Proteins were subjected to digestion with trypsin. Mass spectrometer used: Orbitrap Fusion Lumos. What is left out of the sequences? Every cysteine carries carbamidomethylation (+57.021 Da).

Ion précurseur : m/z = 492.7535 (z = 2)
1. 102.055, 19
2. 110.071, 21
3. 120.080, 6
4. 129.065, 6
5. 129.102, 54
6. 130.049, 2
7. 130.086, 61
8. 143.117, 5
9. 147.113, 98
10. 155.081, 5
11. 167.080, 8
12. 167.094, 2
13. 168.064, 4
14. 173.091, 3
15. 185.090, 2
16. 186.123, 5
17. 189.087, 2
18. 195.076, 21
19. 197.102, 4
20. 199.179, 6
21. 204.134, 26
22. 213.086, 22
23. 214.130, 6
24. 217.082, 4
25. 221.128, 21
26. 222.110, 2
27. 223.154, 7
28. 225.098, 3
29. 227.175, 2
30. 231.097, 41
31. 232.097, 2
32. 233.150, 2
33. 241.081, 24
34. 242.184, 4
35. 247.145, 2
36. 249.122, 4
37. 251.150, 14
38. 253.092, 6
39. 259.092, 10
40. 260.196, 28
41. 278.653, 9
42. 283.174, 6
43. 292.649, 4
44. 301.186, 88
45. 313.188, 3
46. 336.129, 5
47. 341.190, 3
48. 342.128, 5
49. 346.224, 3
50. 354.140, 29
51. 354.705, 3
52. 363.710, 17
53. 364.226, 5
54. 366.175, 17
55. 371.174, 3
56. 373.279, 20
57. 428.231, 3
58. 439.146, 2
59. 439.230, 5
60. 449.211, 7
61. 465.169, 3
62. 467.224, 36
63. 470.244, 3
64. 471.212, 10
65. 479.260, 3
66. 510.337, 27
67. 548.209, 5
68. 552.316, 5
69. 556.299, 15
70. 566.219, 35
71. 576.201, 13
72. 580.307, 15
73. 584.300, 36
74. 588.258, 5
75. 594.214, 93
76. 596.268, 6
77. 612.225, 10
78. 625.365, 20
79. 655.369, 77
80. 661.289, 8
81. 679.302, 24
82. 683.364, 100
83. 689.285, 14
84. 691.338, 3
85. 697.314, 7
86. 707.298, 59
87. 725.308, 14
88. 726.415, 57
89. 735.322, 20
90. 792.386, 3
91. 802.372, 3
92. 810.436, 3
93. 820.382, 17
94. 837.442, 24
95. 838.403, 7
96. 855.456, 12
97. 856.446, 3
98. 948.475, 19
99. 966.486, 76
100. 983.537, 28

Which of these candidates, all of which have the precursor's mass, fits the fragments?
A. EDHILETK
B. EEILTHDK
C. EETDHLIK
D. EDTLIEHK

Choice C, EETDHLIK.

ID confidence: almost certain, 99%
Fragment ions: 102.055 a1+, 110.071 imm H, 129.102 y1-H2O+, 130.086 y1-NH3+, 147.113 y1+, 189.087 int. TD-CO, 199.179 int. LI-CO, 217.082 int. TD, 223.154 int. HL-CO, 225.098 int. DH-CO, 227.175 int. LI, 231.097 a2+, 241.081 b2-H2O+, 242.184 y2-H2O+, 251.150 int. HL, 253.092 int. DH, 259.092 b2+, 260.196 y2+, 313.188 y5++, 336.129 int. TDH-H2O, 342.128 b3-H2O+, 354.140 int. TDH, 354.705 y6-H2O++, 363.710 y6++, 366.175 int. DHL, 373.279 y3+, 428.231 y7++, 467.224 int. TDHL, 479.260 int. DHLI, 510.337 y4+, 594.214 b5-H2O+, 612.225 b5+, 625.365 y5+, 697.314 a6+, 707.298 b6-H2O+, 725.308 b6+, 726.415 y6+, 820.382 b7-H2O+, 837.442 y7-H2O+, 855.456 y7+